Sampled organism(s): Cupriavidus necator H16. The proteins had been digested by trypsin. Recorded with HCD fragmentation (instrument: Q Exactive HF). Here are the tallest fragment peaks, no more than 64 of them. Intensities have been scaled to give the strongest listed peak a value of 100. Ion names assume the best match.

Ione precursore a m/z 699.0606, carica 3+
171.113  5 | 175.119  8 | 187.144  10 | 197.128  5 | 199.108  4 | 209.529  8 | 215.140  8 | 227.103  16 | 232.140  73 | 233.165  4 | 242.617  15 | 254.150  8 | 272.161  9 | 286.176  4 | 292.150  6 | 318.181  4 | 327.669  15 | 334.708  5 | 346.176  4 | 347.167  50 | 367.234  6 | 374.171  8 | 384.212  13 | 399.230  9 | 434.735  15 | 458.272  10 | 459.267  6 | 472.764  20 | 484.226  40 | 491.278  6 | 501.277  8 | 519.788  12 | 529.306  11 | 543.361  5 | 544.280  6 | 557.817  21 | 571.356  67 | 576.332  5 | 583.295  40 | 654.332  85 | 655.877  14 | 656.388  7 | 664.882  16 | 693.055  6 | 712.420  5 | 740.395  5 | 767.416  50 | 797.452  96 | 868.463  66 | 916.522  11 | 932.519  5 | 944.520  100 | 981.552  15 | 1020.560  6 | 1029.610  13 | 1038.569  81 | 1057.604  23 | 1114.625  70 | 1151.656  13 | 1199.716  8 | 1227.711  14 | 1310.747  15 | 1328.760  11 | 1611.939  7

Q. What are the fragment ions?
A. 175.119 [y1] | 232.140 [y2] | 347.167 [y3] | 484.226 [y4] | 242.617 [y4++] | 583.295 [y5] | 292.150 [y5++] | 654.332 [y6] | 327.669 [y6++] | 767.416 [y7] | 384.212 [y7++] | 868.463 [y8] | 434.735 [y8++] | 981.552 [y9] | 491.278 [y9++] | 1038.569 [y10] | 519.788 [y10++] | 1151.656 [y11] | 576.332 [y11++] | 458.272 [b4] | 571.356 [b5] | 334.708 [b6++] | 797.452 [b7] | 399.230 [b7++] | 944.520 [b8] | 472.764 [b8++] | 1057.604 [b9] | 529.306 [b9++] | 1114.625 [b10] | 557.817 [b10++] | 1227.711 [b11] | 1328.760 [b12] | 664.882 [b12++] | 1611.939 [b15] | 932.519 [b17++] | 1020.560 [y10-H2O] | 1310.747 [b12-H2O] | 655.877 [b12-H2O++] | 712.420 [b13-H2O++] | 543.361 [a5] | 916.522 [a8] | 1029.610 [a9] | 1199.716 [a11] | 693.055 [precursor-H2O+++] | 171.113 [int. IG] | 187.144 [int. TI-CO] | 197.128 [int. TI-H2O] | 199.108 [int. PE-CO] | 215.140 [int. TI] | 227.103 [int. PE] | 254.150 [int. GLT-H2O] | 272.161 [int. GLT] | 286.176 [int. TIA] | 318.181 [int. FIG] | 374.171 [int. PEF] | 544.280 [int. PEFIG]

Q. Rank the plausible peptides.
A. {"RSTILPEFIGLTIAVHN(+0.98)GR": "99%"}

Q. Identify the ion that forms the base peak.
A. The ion at m/z 944.520 is b8, corresponding to the first 8 residues (RSTILPEF), charge 1+.